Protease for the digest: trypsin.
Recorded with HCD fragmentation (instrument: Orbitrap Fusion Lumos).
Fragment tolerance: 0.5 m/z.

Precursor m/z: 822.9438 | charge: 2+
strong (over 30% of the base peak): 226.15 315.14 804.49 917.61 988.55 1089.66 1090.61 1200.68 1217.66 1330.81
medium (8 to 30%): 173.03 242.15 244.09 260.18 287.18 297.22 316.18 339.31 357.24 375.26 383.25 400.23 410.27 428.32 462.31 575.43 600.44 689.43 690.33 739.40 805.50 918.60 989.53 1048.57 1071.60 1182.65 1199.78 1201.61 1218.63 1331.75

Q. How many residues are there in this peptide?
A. The peptide is 16 residues long.

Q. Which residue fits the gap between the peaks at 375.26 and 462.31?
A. The residue mass of serine (S) is 87.03, which matches the gap of 87.05.

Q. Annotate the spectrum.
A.
- y2 +LK, 260.18
- y3 +D, 375.26
- y4 +S, 462.31
- y5 +L, 575.43
- y6 +N, 689.43
- y7 +D, 804.49
- y8 +I, 917.61
- y9 +A, 988.55
- y10 +T, 1089.66
- y11 +Q, 1217.66
- y12 +L, 1330.81
- b2 +AT, 173.03
- b3 +A, 244.09
- b4 +A, 315.14
- b5 +L, 428.32
- y2-H2O, 242.15
- y3-H2O, 357.24
- y10-H2O, 1071.60
- y11-NH3, 1200.68
- y11-H2O^2, 600.44
- b3-H2O, 226.15
- b4-H2O, 297.22
- b5-H2O, 410.27
- a4, 287.18
- a5, 400.23
- y6 M+1, 690.33
- y7 M+1, 805.50
- y8 M+1, 918.60
- y9 M+1, 989.53
- y10 M+1, 1090.61
- y11-NH3 M+1, 1201.61
- y11 M+1, 1218.63
- y12 M+1, 1331.75

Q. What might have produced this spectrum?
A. ATAALQTAIDNLSDLK
ID confidence: 99%
Lower-ranked matches: n/a

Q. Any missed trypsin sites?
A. The peptide contains none.

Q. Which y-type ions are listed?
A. y2, y3, y4, y5, y6, y7, y8, y9, y10, y11 and y12.

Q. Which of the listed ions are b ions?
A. b2, b3, b4 and b5.